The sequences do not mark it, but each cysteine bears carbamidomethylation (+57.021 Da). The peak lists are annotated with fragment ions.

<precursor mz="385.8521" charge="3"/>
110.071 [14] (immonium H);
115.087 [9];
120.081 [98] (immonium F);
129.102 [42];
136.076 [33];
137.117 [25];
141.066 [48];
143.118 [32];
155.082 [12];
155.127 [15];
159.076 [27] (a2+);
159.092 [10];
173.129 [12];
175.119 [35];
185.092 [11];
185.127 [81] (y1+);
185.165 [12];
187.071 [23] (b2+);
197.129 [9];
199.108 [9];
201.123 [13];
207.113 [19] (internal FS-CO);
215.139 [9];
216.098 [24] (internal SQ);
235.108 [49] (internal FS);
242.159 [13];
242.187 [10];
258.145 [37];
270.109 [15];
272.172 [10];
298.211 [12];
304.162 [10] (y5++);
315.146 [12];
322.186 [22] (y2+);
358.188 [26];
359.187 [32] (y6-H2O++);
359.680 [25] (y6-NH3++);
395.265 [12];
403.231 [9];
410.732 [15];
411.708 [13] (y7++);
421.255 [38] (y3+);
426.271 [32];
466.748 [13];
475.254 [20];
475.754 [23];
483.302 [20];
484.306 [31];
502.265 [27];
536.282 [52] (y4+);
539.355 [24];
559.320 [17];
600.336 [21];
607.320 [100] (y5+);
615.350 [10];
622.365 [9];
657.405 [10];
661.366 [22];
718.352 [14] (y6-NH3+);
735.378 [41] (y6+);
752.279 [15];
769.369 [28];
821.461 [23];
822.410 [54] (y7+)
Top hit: ADFSQADVHR(+10.01) [99%]
Modifications: a heavy SILAC label on R10
Precursor error: +0.1 ppm
Share of listed intensity explained: 46%
Bonds covered: 8 of 9
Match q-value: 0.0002
Protein match: Transcription factor RelB (RELB, Q01201)
Protein positions: 346-355
Organism: Homo sapiens
Precursor neutral mass: 1154.534 Da

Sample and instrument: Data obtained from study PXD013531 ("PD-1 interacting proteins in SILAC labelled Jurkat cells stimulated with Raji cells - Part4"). Sample species: Homo sapiens. The protein sample was treated with trypsin for digestion. Mass spectrometer used: Orbitrap Fusion Lumos. Charge deconvolution was applied to those fragments whose charge was readable.